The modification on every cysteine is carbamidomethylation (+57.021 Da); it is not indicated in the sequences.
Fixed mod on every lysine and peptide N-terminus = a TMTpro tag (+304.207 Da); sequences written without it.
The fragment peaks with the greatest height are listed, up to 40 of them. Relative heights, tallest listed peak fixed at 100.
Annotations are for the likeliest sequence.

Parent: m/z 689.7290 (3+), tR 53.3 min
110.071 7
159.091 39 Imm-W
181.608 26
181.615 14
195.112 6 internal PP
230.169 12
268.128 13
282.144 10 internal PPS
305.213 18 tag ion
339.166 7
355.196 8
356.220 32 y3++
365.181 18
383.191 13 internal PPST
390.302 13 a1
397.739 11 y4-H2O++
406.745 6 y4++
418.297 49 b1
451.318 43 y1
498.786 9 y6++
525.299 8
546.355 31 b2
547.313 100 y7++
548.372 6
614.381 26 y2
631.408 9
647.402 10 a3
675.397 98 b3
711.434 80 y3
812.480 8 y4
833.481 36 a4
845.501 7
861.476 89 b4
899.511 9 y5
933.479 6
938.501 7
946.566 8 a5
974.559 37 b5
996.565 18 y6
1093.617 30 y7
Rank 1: IQEWIPPSTPYK (prob. 99%)
Mass error: -2.2 ppm
Intensity explained: 85%
Taxon: Homo sapiens
Neutral mass: 2066.165 Da
Stretches of unproven order: none

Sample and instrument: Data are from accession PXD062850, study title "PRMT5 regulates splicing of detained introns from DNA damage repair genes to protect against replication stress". Taxon: Homo sapiens. Sample conditions: material: Merkel cell carcinoma cells. Proteolytic enzyme: trypsin. The instrument in this experiment was Orbitrap Eclipse; ions were fragmented by HCD.